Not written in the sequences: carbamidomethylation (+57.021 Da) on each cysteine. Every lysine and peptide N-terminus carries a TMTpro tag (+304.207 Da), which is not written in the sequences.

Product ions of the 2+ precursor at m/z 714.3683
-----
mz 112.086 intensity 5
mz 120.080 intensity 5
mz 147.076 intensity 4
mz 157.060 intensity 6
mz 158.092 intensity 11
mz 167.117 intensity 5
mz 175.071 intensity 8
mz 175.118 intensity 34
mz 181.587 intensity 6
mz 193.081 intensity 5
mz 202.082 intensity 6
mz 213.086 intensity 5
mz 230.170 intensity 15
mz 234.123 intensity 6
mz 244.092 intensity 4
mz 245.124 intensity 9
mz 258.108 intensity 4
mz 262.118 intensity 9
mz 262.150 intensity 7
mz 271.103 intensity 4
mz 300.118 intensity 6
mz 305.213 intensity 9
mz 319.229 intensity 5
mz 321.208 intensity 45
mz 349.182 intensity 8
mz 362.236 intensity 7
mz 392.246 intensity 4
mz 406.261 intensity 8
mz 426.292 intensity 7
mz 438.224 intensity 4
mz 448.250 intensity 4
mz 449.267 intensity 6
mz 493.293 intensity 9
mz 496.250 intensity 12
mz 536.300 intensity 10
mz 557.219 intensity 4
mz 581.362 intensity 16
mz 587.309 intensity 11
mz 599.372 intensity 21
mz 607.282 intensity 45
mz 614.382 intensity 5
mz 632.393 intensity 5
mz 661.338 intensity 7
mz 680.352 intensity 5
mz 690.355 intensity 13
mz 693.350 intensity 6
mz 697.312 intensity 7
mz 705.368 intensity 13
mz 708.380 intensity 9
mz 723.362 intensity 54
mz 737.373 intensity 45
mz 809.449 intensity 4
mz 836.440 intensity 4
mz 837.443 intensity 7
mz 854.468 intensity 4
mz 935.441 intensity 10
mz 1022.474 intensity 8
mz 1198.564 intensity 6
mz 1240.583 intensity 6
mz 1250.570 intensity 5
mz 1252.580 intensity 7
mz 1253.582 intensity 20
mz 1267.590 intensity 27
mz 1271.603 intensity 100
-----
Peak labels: {"175.118": "y1", "262.150": "y2", "448.250": "y4", "723.362": "y7", "935.441": "y9", "1022.474": "y10", "406.261": "b1", "493.293": "b2", "705.368": "b4", "158.092": "y1-NH3", "245.124": "y2-NH3", "300.118": "internal SPD", "112.086": "imm R-NH3", "305.213": "intact tag"}
Best hit: TSPDSTSSVSR [99%]
Mods: only the fixed ones | Molecular formula: C51[13C]7H99N15[15N]2O24 | Monoisotopic mass: 1426.7224 Da | Precursor mass error: -0.3 ppm | Backbone bonds with an ion: 6 of 10 | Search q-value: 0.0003 | Protein: Shugoshin 2A (Sgo2a, Q7TSY8) | Protein positions: 184-194

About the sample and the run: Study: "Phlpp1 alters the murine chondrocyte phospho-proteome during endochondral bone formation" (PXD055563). The sample material stems from Mus musculus. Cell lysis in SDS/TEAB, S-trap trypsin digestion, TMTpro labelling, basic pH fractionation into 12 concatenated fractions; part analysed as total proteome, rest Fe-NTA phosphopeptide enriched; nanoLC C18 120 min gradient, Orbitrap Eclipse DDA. Sample details: material: chondrocytes; extract: total protein (unenriched); fraction: 03. The protease used was trypsin.